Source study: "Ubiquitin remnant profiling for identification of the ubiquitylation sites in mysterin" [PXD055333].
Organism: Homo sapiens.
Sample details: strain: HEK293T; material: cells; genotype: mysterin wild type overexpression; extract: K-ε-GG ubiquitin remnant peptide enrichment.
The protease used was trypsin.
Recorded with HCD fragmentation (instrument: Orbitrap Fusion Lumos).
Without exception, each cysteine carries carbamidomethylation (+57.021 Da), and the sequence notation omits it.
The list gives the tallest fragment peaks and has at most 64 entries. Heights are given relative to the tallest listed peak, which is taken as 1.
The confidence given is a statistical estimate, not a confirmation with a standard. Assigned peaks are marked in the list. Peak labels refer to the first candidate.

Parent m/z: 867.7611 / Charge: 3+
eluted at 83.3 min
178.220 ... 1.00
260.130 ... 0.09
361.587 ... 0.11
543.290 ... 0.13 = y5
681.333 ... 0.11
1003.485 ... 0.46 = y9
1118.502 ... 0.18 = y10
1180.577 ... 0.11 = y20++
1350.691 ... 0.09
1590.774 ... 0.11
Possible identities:
1) LQDELSDVIDIK(+114.04)DPDFTPAAER (prob. 0.60)
Neutral mass: 2600.261 Da